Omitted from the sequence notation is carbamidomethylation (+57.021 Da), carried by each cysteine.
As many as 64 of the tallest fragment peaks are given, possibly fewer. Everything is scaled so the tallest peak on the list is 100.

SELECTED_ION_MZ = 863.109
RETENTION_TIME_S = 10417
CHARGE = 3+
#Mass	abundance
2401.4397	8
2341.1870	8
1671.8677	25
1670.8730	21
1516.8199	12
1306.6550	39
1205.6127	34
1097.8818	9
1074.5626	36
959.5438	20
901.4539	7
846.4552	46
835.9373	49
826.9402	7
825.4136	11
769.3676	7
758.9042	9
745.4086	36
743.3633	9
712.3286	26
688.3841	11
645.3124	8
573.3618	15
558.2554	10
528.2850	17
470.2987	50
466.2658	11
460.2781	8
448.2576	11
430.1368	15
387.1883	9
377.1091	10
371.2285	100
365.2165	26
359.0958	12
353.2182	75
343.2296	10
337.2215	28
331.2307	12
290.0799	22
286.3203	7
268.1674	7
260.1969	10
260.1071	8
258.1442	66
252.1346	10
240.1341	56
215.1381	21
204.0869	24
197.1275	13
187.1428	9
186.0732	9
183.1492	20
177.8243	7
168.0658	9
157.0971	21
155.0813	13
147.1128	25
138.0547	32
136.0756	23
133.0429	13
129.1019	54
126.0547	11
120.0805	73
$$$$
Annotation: 147.11 [y1 +K]; 260.20 [y2 +L]; 331.23 [y3 +A]; 460.28 [y4 +E]; 573.36 [y5 +L]; 688.38 [y6 +D]; 745.41 [y7 +G]; 846.46 [y8 +T]; 959.54 [y9 +L]; 1074.56 [y10 +D]; 1205.61 [y11 +M]; 1306.66 [y12 +T]; 758.90 [y14²⁺ +PI]; 1670.87 [y16 +PG]; 835.94 [y16²⁺]; 157.10 [b1 +(carb)-L]; 258.14 [b2 +T]; 371.23 [b3 +L]; 470.30 [b4 +V]; 645.31 [y12-NH3²⁺]; 826.94 [y16-H2O²⁺]; 240.13 [b2-H2O]; 353.22 [b3-H2O]; 129.10 [a1]; 343.23 [a3]; 155.08 [int(PG)]; 187.14 [int(TL-CO)]; 197.13 [int(TL-H2O)]; 215.14 [int(TL)]; 252.13 [int(PGP)]; 260.11 [int(VC)]; 268.17 [int(GPI)]; 290.08 [int(CE)]; 365.22 [int(PGPI)]; 387.19 [int(DLTG)]; 466.27 [int(PGPIT)]; 558.26 [int(PITMD)]; 133.04 [imm(C(cam))]; 1671.87 [y16+i]
ID: (carb)-LTLVCESAPGPITMDLTGDLEALK
Chance of being right: 90%
PTMs: carbamylation on the N-terminus
Protein: Rho GDP-dissociation inhibitor 2 (ARHGDIB, P52566)
Taxon: Homo sapiens

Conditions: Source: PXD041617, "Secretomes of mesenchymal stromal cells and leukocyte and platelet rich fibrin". Sample source (organism): Homo sapiens. Conditions of this sample: material: L-PRF conditioned medium; extract: conditioned medium, 3 kDa ultrafiltration. The peptides result from digestion with trypsin. Fragmentation was carried out by HCD, with LTQ Orbitrap Elite as the instrument.